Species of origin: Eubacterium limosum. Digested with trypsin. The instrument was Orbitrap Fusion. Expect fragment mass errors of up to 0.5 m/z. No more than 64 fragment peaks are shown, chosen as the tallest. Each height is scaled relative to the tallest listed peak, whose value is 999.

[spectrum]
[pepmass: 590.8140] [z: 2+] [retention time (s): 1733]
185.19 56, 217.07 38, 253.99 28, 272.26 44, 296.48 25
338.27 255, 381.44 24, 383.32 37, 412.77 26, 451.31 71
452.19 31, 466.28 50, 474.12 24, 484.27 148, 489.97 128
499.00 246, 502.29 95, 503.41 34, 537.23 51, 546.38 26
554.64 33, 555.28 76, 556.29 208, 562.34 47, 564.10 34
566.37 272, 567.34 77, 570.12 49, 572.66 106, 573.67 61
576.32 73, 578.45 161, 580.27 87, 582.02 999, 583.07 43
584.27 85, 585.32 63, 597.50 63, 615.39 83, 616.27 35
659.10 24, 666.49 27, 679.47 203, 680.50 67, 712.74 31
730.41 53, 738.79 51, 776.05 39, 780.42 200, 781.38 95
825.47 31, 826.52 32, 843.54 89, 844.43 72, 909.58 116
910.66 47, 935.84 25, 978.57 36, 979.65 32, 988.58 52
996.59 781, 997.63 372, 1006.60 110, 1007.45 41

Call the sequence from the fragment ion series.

The precursor sits at m/z 590.8140 with charge 2+, so the neutral mass is 1179.613 Da.

With water plus a proton (19.018) as the starting point, the y ladder from the C-terminus reads:
y2 338.27: +319.25 = tentatively R + Y, order unknown
y3 451.31: +113.04 = L/I
y4 566.37: +115.06 = D
y5 679.47: +113.10 = L/I
y6 780.42: +100.95 = T
y7 909.58: +129.16 = E
y8 996.59: +87.01 = S
Subtract the last y ion from the whole peptide (MH+): 184.03 = tentatively A + L/I, or P + S, order unknown

b-ion series, N-terminus onward, starting at 1.007 (a proton):
b2 185.19: +184.18 = tentatively A + L/I, or P + S, order unknown
b3 272.26: +87.07 = S
b5 502.29: +230.03 = tentatively D + D, or E + T, or M + V, order unknown
b6 615.39: +113.10 = L/I
b7 730.41: +115.02 = D
b8 843.54: +113.13 = L/I
b9 1006.60: +163.06 = Y
From the end of the b ladder to the whole peptide (MH+, less water): 156.01 = R

These steps get as far as [184.18 Da]SETLDLYR, leaving the gaps open. Any L could be I.

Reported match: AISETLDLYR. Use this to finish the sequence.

184.18 = AI (calculated 184.121)
The peptide's calculated mass is 1179.614 Da.

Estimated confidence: 99%
Labelled peaks:
* 338.27 = y2+
* 451.31 = y3+
* 566.37 = y4+
* 679.47 = y5+
* 780.42 = y6+
* 909.58 = y7+
* 996.59 = y8+
* 499.00 = y8++
* 185.19 = b2+
* 272.26 = b3+
* 502.29 = b5+
* 615.39 = b6+
* 730.41 = b7+
* 843.54 = b8+
* 1006.60 = b9+
* 489.97 = y8-H2O++
* 383.32 = b4-H2O+
* 484.27 = b5-H2O+
* 597.50 = b6-H2O+
* 825.47 = b8-H2O+
* 988.58 = b9-H2O+
* 582.02 = precursor-H2O++
* 503.41 = b5+ M+1
* 567.34 = y4+ M+1
* 616.27 = b6+ M+1
* 680.50 = y5+ M+1
* 781.38 = y6+ M+1
* 910.66 = y7+ M+1
* 997.63 = y8+ M+1
* 1007.45 = b9+ M+1